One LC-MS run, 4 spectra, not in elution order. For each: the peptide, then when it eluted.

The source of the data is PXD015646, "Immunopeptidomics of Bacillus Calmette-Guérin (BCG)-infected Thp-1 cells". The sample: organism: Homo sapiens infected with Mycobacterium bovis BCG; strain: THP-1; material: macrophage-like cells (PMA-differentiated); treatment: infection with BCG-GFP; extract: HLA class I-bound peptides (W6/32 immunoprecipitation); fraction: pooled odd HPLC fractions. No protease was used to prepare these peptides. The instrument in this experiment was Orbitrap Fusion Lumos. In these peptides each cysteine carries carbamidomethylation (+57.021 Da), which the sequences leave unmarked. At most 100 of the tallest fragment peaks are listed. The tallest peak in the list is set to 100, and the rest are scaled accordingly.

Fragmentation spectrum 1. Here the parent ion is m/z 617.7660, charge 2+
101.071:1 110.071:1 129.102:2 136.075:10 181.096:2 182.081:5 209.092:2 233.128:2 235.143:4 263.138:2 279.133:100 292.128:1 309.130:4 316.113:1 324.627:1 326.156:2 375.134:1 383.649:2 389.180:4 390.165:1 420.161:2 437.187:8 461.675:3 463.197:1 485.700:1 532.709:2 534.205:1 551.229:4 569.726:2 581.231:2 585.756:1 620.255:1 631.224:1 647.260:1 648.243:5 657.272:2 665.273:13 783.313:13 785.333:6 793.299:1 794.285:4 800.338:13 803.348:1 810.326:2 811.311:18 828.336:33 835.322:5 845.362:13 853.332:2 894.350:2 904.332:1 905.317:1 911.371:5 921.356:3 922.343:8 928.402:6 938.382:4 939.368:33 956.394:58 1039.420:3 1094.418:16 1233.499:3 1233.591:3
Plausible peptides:
  GNHQNNYQPY [confident]
Labelled peaks:
m/z 101.071: imm(Q)
m/z 110.071: imm(H)
m/z 136.075: imm(Y)
m/z 182.081: y_1
m/z 279.133: y_2
m/z 292.128: int YQ
m/z 309.130: b_3
m/z 324.627: b_6-NH3^2+
m/z 389.180: y_3-H2O
m/z 390.165: y_3-NH3
m/z 420.161: b_4-NH3
m/z 437.187: b_4
m/z 534.205: b_5-NH3
m/z 551.229: b_5
m/z 647.260: b_6-H2O
m/z 648.243: b_6-NH3
m/z 665.273: b_6
m/z 800.338: a_7
m/z 810.326: b_7-H2O
m/z 811.311: b_7-NH3
m/z 828.336: b_7
m/z 928.402: a_8
m/z 938.382: b_8-H2O
m/z 939.368: b_8-NH3
m/z 956.394: b_8
RT (min): 32.5

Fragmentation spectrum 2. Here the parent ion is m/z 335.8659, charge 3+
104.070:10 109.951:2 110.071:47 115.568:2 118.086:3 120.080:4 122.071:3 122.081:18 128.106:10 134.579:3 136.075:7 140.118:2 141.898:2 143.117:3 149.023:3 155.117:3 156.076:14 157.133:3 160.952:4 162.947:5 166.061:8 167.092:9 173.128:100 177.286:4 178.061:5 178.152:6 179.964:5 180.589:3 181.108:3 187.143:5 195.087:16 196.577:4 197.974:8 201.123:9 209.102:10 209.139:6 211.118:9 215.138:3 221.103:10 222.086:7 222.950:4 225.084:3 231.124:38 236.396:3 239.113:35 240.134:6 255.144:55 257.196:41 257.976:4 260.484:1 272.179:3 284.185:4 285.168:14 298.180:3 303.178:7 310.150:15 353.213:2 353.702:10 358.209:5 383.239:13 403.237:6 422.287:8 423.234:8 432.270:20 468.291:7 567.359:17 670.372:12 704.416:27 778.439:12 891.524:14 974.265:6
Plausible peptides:
  SITHALKHV [confident]
Labelled peaks:
m/z 110.071: imm(H)
m/z 118.086: y_1
m/z 173.128: a_2
m/z 201.123: b_2
m/z 255.144: y_2
m/z 284.185: y_5^2+
m/z 310.150: int THA
m/z 383.239: y_3
m/z 403.237: y_7^2+
m/z 423.234: int ITHA
m/z 567.359: y_5
m/z 704.416: y_6
RT (min): 28.2

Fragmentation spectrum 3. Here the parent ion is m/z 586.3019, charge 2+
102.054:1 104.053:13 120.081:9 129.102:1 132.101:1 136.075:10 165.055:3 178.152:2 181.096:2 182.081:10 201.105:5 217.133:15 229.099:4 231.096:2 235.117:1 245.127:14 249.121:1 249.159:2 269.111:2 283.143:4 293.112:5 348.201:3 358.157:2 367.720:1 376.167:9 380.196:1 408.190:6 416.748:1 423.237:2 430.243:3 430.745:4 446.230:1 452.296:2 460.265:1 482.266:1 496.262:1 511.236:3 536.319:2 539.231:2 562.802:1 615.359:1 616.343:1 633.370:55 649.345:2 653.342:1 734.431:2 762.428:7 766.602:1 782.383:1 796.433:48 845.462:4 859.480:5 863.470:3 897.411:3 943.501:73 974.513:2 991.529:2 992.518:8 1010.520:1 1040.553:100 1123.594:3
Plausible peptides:
  MPFYPRVVY [confident]
Labelled peaks:
m/z 104.053: imm(M)
m/z 120.081: imm(F)
m/z 136.075: imm(Y)
m/z 182.081: y_1
m/z 201.105: a_2
m/z 217.133: int PF-CO
m/z 229.099: b_2
m/z 245.127: int PF
m/z 358.157: b_3-H2O
m/z 376.167: b_3
m/z 408.190: int PFY
m/z 446.230: b_7^2+
m/z 452.296: int PRVV
m/z 511.236: a_4
m/z 536.319: y_4
m/z 539.231: b_4
m/z 616.343: y_5-NH3
m/z 633.370: y_5
m/z 796.433: y_6
m/z 943.501: y_7
m/z 1040.553: y_8
RT (min): 69.4

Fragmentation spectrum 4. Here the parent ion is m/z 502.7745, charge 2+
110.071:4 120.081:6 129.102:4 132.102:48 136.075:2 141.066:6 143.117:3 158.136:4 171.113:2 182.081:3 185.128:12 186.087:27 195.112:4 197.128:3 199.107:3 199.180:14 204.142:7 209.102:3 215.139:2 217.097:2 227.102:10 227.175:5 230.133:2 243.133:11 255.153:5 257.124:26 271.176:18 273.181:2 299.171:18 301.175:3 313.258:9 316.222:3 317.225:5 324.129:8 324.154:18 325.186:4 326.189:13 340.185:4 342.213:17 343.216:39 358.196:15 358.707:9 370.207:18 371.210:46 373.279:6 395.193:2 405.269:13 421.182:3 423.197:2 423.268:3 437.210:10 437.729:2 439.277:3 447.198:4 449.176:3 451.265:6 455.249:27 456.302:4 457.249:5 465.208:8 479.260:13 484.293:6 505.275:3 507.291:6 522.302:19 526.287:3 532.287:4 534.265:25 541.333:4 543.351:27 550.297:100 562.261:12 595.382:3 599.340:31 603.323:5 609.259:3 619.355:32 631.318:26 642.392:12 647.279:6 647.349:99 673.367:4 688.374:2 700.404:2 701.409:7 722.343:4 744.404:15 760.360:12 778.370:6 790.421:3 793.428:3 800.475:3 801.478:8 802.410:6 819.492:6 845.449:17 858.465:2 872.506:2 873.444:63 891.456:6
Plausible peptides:
  LLDHAPPEI [confident]
Labelled peaks:
m/z 110.071: imm(H)
m/z 132.102: y_1
m/z 199.180: a_2
m/z 227.175: b_2
m/z 243.133: y_2-H2O
m/z 324.129: int DHA
m/z 324.154: int PPE
m/z 340.185: y_3-H2O
m/z 358.196: y_3
m/z 395.193: int APPE
m/z 421.182: int DHAP
m/z 437.210: int LDHA
m/z 451.265: a_4
m/z 455.249: y_4
m/z 479.260: b_4
m/z 522.302: a_5
m/z 526.287: y_5
m/z 532.287: b_5-H2O
m/z 550.297: b_5
m/z 619.355: a_6
m/z 647.349: b_6
m/z 744.404: b_7
m/z 760.360: y_7-H2O
m/z 778.370: y_7
m/z 845.449: a_8
m/z 873.444: b_8
m/z 891.456: y_8
RT (min): 56.5